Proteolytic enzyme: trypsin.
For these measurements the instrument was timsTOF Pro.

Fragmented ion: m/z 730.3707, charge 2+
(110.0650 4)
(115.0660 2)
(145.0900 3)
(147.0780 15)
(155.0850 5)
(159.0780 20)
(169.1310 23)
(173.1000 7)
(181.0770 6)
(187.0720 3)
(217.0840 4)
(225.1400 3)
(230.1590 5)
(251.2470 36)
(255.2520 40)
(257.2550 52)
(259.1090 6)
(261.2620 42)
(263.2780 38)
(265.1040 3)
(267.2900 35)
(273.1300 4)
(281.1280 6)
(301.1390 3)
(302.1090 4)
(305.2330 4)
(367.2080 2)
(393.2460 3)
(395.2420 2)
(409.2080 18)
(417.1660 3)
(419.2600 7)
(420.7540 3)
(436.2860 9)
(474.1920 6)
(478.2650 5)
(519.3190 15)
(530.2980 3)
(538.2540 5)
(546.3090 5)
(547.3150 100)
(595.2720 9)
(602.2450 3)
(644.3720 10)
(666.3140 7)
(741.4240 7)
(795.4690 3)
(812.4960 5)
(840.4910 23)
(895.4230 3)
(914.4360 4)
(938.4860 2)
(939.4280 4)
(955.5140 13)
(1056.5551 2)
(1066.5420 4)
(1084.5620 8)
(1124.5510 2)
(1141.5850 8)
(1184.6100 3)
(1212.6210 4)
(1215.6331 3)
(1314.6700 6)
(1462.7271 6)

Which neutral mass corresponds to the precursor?
Taking the proton mass 1.00728 off the m/z and then multiplying by 2 gives 1458.727 Da.

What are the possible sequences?
[+304.2071]-NQPPVDEGATGA
Match probability: 99%

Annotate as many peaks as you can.
147.0780 → y(2)
419.2600 → b(1)
547.3150 → b(2)
644.3720 → b(3)
741.4240 → b(4)
840.4910 → b(5)
955.5140 → b(6)
1084.5620 → b(7)
1141.5850 → b(8)
1212.6210 → b(9)
602.2450 → y(7)-H2O
895.4230 → y(10)-H2O
530.2980 → b(2)-NH3
938.4860 → b(6)-NH3
1066.5420 → b(7)-H2O
1124.5510 → b(8)-NH3
519.3190 → a(2)
812.4960 → a(5)
409.2080 → internal PPVD
538.2540 → internal PPVDE
595.2720 → internal PPVDEG